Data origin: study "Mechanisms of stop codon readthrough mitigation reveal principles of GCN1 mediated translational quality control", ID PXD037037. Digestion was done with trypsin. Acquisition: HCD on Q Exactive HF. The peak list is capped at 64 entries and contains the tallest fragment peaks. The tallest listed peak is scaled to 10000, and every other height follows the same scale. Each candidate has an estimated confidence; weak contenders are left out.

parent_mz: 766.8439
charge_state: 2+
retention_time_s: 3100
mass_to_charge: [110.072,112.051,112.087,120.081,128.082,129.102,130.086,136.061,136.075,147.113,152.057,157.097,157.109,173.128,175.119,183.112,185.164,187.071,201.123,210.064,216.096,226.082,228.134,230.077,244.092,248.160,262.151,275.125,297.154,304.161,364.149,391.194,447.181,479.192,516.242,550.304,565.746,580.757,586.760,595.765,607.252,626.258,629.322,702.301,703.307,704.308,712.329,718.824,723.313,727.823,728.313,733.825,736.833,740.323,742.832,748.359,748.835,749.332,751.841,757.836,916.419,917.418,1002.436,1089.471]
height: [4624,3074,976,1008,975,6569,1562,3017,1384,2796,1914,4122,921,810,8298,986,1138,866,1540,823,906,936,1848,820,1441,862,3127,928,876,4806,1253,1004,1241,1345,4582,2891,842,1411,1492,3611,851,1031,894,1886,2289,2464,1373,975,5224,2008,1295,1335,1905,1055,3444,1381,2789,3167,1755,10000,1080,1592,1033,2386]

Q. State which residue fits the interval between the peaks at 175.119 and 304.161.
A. The gap is 129.042, which matches glutamate (E), residue mass 129.043.

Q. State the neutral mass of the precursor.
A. It comes to 1531.673 Da, via (m/z − 1.00728) × 2.

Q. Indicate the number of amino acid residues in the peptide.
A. 13 amino acid residues.

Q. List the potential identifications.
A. {"LSNESDEEIPDER": "high"}

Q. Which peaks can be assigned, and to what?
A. 112.087 is immonium R-NH3; 157.109 is y1-H2O; 173.128 is a2; 175.119 is y1; 183.112 is b2-H2O; 201.123 is b2; 297.154 is b3-H2O; 304.161 is y2; 516.242 is y4; 629.322 is y5; 757.836 is precursor-H2O 2+; 1002.436 is y8; 1089.471 is y9